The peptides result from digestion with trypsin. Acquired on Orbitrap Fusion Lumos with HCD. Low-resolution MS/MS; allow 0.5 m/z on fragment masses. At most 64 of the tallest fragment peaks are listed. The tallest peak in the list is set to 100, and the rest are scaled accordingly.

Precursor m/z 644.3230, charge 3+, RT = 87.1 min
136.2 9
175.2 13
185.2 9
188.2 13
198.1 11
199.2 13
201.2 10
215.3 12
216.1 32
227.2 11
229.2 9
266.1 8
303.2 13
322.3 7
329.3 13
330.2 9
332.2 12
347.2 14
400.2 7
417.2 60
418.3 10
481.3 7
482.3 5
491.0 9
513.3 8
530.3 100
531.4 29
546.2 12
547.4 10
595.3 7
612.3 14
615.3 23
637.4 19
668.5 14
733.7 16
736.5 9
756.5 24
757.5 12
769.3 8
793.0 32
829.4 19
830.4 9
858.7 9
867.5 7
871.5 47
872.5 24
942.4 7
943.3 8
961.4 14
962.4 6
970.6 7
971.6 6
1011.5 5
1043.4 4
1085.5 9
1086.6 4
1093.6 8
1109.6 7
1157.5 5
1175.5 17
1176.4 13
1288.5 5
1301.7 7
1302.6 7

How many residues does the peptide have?
Number of residues: 17.

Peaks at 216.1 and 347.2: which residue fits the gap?
The distance between the peaks is 131.1, which fits the residue mass of methionine (M), 131.0.

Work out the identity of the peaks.
| m/z | ion |
|---|---|
| 175.2 | y1 |
| 188.2 | a2 |
| 198.1 | b2-H2O |
| 199.2 | b2-NH3 |
| 216.1 | b2 |
| 266.1 | b5(2+) or y4(2+) |
| 303.2 | y2 |
| 322.3 | y5(2+) |
| 347.2 | b3 |
| 400.2 | y3-NH3 |
| 417.2 | y3 |
| 418.3 | y3 13C |
| 481.3 | b9(2+) |
| 513.3 | y4-NH3 or b5-H2O |
| 530.3 | y4 |
| 531.4 | y4 13C |
| 612.3 | b6-H2O |
| 756.5 | y6 |
| 757.5 | y6 13C |
| 793.0 | y14(2+) |
| 829.4 | b8-NH3 |
| 830.4 | b8-NH3 13C |
| 858.7 | y15(2+) |
| 871.5 | y7 |
| 872.5 | y7 13C |
| 943.3 | b9-H2O |
| 961.4 | b9 |
| 962.4 | b9 13C |
| 970.6 | y8 |
| 971.6 | y8 13C |
| 1043.4 | b10-NH3 |
| 1085.5 | y9 |
| 1086.6 | y9 13C |
| 1157.5 | b11-H2O |
| 1175.5 | b11 |
| 1176.4 | b11 13C |
| 1288.5 | b12 |
| 1301.7 | y11 |
| 1302.6 | y11 13C |

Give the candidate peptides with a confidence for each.
NTMPSVSEDVDLLLNQR (high)

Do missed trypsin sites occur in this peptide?
No.

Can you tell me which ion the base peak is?
At m/z 530.3: y4, corresponding to the last 4 residues (LNQR), charge 1+.

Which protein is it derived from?
Myocyte-specific enhancer factor 2C (Mef2c, Q8CFN5), residues 265 to 281.

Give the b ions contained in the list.
b2, b3, b9, b11 and b12.